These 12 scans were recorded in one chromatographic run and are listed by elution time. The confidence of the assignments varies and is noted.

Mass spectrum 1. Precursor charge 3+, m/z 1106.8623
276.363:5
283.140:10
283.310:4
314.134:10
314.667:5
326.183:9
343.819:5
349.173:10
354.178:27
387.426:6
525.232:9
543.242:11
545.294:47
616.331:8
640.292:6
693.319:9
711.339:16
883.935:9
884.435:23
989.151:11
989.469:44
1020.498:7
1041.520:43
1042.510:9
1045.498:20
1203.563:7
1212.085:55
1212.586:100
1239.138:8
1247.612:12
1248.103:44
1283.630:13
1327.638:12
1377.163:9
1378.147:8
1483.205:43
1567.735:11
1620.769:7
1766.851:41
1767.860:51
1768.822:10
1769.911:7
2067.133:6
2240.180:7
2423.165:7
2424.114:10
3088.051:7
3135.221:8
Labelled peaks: {"y3": 349.17, "y5": 545.29, "y6": 616.33, "y10": 1041.52, "y17": 1766.85, "y17²⁺": 883.94, "y20²⁺": 1020.50, "y24": 2423.17, "y24²⁺": 1212.09, "y25²⁺": 1247.61, "y28²⁺": 1377.16, "y30²⁺": 1483.21, "b3": 283.14, "b4": 354.18, "y24-NH3²⁺": 1203.56, "a4": 326.18, "int(PDT)": 314.13, "int(PDTSAA)": 543.24, "y24²⁺ isotope": 1212.59, "y17 isotope": 1767.86}
Assignment: GQPAPDTSAAPNATTTAPEEGANKPQEAAPVSDK (0.90)
Mods: none
Elemental formula: C138H220N40O55
Theoretical neutral mass: 3317.5648 Da
Organism: Toxoplasma gondii
Order taken from the database: G1-P3, P5-D6, T7-A9, P11-T14, T15-A17, P18-K24, P25-A28, P30-V31, S32-K34

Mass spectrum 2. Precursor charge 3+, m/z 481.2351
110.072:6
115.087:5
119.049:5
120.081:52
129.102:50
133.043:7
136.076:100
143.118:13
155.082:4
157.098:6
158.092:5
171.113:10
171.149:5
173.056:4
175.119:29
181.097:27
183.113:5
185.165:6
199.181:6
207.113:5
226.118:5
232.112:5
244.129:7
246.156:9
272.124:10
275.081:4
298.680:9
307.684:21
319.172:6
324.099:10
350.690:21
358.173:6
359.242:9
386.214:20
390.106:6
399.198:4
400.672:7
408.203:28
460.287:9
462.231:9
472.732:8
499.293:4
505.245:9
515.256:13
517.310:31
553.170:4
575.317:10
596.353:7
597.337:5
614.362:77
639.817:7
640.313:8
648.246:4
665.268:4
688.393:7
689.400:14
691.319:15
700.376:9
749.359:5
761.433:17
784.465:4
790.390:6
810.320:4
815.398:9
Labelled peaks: {"y1": 175.12, "y2": 246.16, "y3": 359.24, "y4": 460.29, "y5": 517.31, "y6": 614.36, "y6²⁺": 307.68, "y7": 761.43, "y11²⁺": 639.82, "b2": 324.10, "b4": 553.17, "y1-NH3": 158.09, "y5-H2O": 499.29, "y6-H2O": 596.35, "y6-NH3": 597.34, "y6-H2O²⁺": 298.68, "b6-H2O": 810.32, "int(PG)": 155.08, "int(DK)": 244.13, "int(C(+57.02)N)": 275.08, "int(NDK)": 358.17, "int(C(+57.02)ND)": 390.11, "F immonium": 120.08, "C(cam) immonium": 133.04, "Y immonium": 136.08, "y11²⁺ isotope": 640.31}
Assignment: YC(+57.02)NDKFPGTIAR (0.99)
Mods: carbamidomethylation on C2
Elemental formula: C63H96N18O19S
Theoretical neutral mass: 1440.6820 Da
Organism: Toxoplasma gondii
Order taken from the database: N3-D4

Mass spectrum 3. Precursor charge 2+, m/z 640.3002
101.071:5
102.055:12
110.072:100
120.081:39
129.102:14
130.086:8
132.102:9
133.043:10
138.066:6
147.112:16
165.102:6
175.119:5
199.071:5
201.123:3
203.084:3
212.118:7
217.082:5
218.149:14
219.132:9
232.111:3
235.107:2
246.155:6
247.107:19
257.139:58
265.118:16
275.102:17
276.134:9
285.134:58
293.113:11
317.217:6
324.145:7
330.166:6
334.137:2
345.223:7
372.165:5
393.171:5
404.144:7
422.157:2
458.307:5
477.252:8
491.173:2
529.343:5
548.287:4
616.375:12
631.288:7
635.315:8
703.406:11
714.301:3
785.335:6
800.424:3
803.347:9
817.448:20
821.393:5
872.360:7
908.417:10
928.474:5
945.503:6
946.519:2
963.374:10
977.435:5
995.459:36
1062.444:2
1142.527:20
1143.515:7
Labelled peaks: {"y1": 147.11, "y2": 218.15, "y3": 317.22, "y4": 477.25, "y5": 548.29, "y6": 635.32, "y7": 821.39, "y9": 995.46, "y10": 1142.53, "b2": 285.13, "b3": 372.17, "b7": 803.35, "b8": 963.37, "b9": 1062.44, "y1-H2O": 129.10, "y1-NH3": 130.09, "y2-NH3": 201.12, "b6-H2O": 714.30, "b7-H2O": 785.34, "b7-H2O²⁺": 393.17, "a2": 257.14, "p-H2O²⁺": 631.29, "int(FS)": 235.11, "H immonium": 110.07, "F immonium": 120.08, "C(cam) immonium": 133.04}
Assignment: HFSSWSAC(+57.02)VAK (0.99)
Mods: carbamidomethylation on C8
Elemental formula: C57H82N16O16S
Theoretical neutral mass: 1278.5815 Da
Organism: Toxoplasma gondii
Order taken from the database: none
Likely co-fragmented peptide: ADFQNSSAIVAR (2+), giving y1 175.12, y2 246.16, b3 334.14, y3 345.22, y4 458.31, y5 529.34, y6 616.38, y7 703.41, y8 817.45, y9 945.50

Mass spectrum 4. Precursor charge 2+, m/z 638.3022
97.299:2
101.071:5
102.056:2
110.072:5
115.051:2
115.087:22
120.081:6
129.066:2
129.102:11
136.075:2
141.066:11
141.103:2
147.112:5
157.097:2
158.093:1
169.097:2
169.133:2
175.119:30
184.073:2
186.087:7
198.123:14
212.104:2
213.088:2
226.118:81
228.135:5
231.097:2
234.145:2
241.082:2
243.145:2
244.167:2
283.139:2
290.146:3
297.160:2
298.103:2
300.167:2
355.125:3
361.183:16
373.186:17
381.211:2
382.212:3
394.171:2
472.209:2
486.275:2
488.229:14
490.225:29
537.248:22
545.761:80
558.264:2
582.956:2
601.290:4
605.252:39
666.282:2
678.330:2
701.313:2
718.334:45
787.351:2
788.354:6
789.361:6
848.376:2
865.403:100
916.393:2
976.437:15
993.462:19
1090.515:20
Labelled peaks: {"y1": 175.12, "y2": 290.15, "y3": 361.18, "y4": 490.23, "y5": 605.25, "y6": 718.33, "y7": 865.40, "y8": 993.46, "y9": 1090.52, "y9²⁺": 545.76, "b2": 115.05, "b3": 186.09, "b4": 283.14, "b6": 558.26, "y4-H2O": 472.21, "y6-NH3": 701.31, "y7-NH3": 848.38, "y8-NH3": 976.44, "y8-H2O²⁺": 488.23, "y9-NH3²⁺": 537.25, "b5-NH3": 394.17, "a3": 158.09, "int(GA)": 129.07, "int(AP-CO)": 141.10, "int(AP)": 169.10, "int(PQ-CO)": 198.12, "int(PQ)": 226.12, "int(PQF)": 373.19, "Q immonium": 101.07, "E immonium": 102.06, "F immonium": 120.08}
Assignment: GGAPQFLDEADR (0.99)
Mods: none
Elemental formula: C54H82N16O20
Theoretical neutral mass: 1274.5891 Da
Organism: Toxoplasma gondii
Order taken from the database: none

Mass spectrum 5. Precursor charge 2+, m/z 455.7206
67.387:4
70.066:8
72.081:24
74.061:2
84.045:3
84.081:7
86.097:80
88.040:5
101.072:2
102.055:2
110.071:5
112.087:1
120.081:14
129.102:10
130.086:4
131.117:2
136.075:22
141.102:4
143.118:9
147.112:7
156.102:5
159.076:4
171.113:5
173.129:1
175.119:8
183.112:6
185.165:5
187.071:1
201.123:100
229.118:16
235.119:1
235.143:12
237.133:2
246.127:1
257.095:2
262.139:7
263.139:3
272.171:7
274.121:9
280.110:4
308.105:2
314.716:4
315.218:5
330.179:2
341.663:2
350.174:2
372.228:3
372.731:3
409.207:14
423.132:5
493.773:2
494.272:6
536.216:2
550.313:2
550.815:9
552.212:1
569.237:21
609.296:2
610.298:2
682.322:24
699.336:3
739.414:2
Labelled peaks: {"y1": 147.11, "y2": 262.14, "y3": 409.21, "y4": 569.24, "y5": 682.32, "y5²⁺": 341.66, "b2": 229.12, "y1-H2O": 129.10, "y1-NH3": 130.09, "y4-NH3": 552.21, "a1": 88.04, "a2": 201.12, "int(IC(+57.02)-CO)": 246.13, "int(IC(+57.02))": 274.12, "int(C(+57.02)F-CO)": 280.11, "int(C(+57.02)F)": 308.11, "int(C(+57.02)FD)": 423.13, "int(IC(+57.02)FD)": 536.22, "K-NH3 immonium": 84.08, "L/I immonium": 86.10, "F immonium": 120.08}
Assignment: DIIC(+57.02)FDK (0.98)
Mods: carbamidomethylation on C4
Elemental formula: C40H63N9O13S
Theoretical neutral mass: 909.4266 Da
Organism: Toxoplasma gondii
Order taken from the database: D1-I2

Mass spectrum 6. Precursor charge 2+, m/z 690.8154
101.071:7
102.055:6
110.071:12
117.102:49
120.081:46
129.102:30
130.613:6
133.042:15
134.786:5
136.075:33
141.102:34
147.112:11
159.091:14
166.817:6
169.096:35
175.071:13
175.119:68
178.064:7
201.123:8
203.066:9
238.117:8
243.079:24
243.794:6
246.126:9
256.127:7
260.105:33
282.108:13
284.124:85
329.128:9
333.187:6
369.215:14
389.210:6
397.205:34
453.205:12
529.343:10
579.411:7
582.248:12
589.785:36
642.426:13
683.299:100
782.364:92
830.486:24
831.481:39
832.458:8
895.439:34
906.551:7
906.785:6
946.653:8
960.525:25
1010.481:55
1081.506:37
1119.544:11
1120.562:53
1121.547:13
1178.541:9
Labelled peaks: {"y1": 175.12, "y3": 453.21, "y4": 582.25, "y5": 683.30, "y6": 782.36, "y7": 895.44, "y8": 1010.48, "y9": 1081.51, "y10": 1178.54, "y10²⁺": 589.79, "b2": 203.07, "b3-H2O": 282.11, "a2": 175.07, "int(PA-CO)": 141.10, "int(PA)": 169.10, "int(VT)": 201.12, "int(SPA-H2O)": 238.12, "int(SPA)": 256.13, "int(PAD)": 284.12, "int(PADL)": 397.21, "E immonium": 102.06, "Y immonium": 136.08}
Assignment: DSPADLVTEYDR (0.99)
Mods: none
Elemental formula: C58H89N15O24
Theoretical neutral mass: 1379.6205 Da
Organism: Toxoplasma gondii
Order taken from the database: D1-S2, Y10-D11

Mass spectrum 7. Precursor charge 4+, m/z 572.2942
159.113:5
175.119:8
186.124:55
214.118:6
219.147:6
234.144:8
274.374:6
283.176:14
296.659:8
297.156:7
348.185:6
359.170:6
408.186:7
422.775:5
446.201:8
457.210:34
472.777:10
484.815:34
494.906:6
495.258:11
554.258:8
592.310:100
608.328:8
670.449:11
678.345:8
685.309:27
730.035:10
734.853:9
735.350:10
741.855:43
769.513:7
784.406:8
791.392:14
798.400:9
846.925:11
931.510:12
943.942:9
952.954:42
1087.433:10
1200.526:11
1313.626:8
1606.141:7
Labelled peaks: {"y2": 234.14, "y3": 348.19, "y4": 495.26, "y5": 592.31, "y5²⁺": 296.66, "y14²⁺": 846.93, "y16²⁺": 952.95, "y17³⁺": 678.35, "b13²⁺": 734.85, "b14²⁺": 791.39, "y16-H2O²⁺": 943.94, "int(PGK)": 283.18, "int(PFN)": 359.17, "b13²⁺ isotope": 735.35}
Assignment: VPGKPDSEWSRNDLLPFNSK (0.90)
Mods: none
Elemental formula: C102H156N28O32
Theoretical neutral mass: 2285.1440 Da
Organism: Toxoplasma gondii
Order taken from the database: V1-G3, P5-D6, S7-D13, S19-K20

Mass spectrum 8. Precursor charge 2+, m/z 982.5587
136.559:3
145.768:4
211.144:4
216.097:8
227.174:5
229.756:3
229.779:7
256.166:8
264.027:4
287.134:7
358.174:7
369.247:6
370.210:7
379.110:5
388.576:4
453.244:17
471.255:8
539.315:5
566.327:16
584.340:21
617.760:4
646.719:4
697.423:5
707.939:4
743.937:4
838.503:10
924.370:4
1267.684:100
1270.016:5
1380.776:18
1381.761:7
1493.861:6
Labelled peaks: {"y8": 838.50, "y13": 1267.68, "y14": 1380.78, "y15": 1493.86, "b2": 216.10, "b3": 287.13, "b4": 358.17, "b5": 471.26, "b6": 584.34, "b7": 697.42, "b5-H2O": 453.24, "b6-H2O": 566.33, "int(LP)": 211.14, "int(LL)": 227.17, "int(AAL)": 256.17, "int(AALL)": 369.25}
Assignment: SQAALLLPSASSPSLSPLPK (0.90)
Mods: none
Elemental formula: C88H150N22O28
Theoretical neutral mass: 1963.0990 Da
Organism: Toxoplasma gondii
Order taken from the database: S1-Q2, P8-S12, P13-K20

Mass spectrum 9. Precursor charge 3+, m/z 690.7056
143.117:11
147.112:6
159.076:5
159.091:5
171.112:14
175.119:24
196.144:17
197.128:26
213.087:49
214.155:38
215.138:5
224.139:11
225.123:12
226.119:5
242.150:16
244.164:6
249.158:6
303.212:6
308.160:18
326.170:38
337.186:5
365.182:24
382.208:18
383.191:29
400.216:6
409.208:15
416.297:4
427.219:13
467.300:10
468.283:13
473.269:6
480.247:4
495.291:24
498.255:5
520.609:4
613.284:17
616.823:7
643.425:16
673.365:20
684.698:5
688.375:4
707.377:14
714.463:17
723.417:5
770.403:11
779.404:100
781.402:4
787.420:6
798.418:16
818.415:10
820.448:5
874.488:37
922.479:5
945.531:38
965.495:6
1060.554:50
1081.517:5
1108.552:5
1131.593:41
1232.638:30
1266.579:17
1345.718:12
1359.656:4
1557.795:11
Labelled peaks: {"y1": 175.12, "y2": 303.21, "y3": 416.30, "y5": 643.43, "y6": 714.46, "y7": 874.49, "y8": 945.53, "y8²⁺": 473.27, "y9": 1060.55, "y10": 1131.59, "y11": 1232.64, "y11²⁺": 616.82, "y12": 1345.72, "y12²⁺": 673.37, "y14": 1557.80, "y14²⁺": 779.40, "b2": 242.15, "b4": 400.22, "y14-H2O²⁺": 770.40, "b2-H2O": 224.14, "b2-NH3": 225.12, "b3-NH3": 326.17, "b4-H2O": 382.21, "b4-NH3": 383.19, "b5-H2O": 495.29, "b7-H2O": 707.38, "b8-H2O": 820.45, "b9-NH3": 922.48, "b11-NH3": 1108.55, "a2": 214.16, "p-H2O³⁺": 684.70, "int(GI-CO)": 143.12, "int(TG)": 159.08, "int(GI)": 171.11, "int(LT-H2O)": 197.13, "int(PD)": 213.09, "int(LT)": 215.14, "int(PDLT)": 427.22, "int(PDLTA)": 498.26, "int(PDLTAD)": 613.28}
Assignment: QLTGIPDLTADAC(+57.02)ANLLKR (0.99)
Mods: carbamidomethylation on C13
Elemental formula: C88H152N26O29S
Theoretical neutral mass: 2069.0939 Da
Organism: Toxoplasma gondii
Order taken from the database: Q1-L2, T3-G4, P6-D7, N15-L16

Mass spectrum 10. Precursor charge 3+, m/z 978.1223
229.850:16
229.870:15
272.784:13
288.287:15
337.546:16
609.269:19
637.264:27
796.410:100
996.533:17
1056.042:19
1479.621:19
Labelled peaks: {"y7": 796.41, "y9": 996.53, "b5": 637.26, "a5": 609.27}
Assignment: YTDAWWNGDPSTAEGATLTVPNGHFPK (0.60)

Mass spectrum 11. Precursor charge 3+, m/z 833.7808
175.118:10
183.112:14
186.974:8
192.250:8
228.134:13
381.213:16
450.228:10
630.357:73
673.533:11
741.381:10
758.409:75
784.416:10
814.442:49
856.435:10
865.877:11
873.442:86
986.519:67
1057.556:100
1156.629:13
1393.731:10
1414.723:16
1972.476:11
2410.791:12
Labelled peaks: {"y1": 175.12, "y6": 630.36, "y7": 758.41, "y9": 986.52, "y10": 1057.56, "y11": 1156.63, "y14": 1414.72, "b2": 228.13, "b9": 873.44, "y7-NH3": 741.38, "b4-NH3": 381.21}
Assignment: QVAVSMVSAVLGSNVALDQPSALSR (0.90)
Mods: none
Elemental formula: C106H183N31O36S
Theoretical neutral mass: 2498.3163 Da
Organism: Toxoplasma gondii
Order taken from the database: Q1-V2, A3-A9, V10-L11, G12-N14, L17-D18, P20-S24

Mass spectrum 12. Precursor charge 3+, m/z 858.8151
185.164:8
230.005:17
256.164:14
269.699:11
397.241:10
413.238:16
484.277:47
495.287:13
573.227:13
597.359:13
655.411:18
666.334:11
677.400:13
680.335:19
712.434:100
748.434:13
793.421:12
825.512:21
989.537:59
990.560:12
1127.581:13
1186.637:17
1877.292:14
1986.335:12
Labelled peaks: {"y6": 655.41, "y7": 712.43, "y8": 825.51, "y19²⁺": 989.54, "b4": 413.24, "b5": 484.28, "b6": 597.36, "int(LAA)": 256.16}
Assignment: EVLAALPPASQAQISSWLGPVQLAK (0.90)
Mods: none
Elemental formula: C118H192N30O34
Theoretical neutral mass: 2573.4217 Da
Organism: Toxoplasma gondii
Order taken from the database: E1-A4, P7-W17, P20-K25

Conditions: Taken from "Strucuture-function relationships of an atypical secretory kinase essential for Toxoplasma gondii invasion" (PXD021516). The sample derives from Toxoplasma gondii GT1. Toxoplasma gondii tachyzoites with the rhoptry kinase RON13 knocked down were compared with parental parasites. RON4 was immunoprecipitated and analysed by mass spectrometry to study the RON complex. The study aims to show how RON13 affects phosphorylation and invasion. The sample was digested using trypsin. The instrument in this experiment was Q Exactive Plus.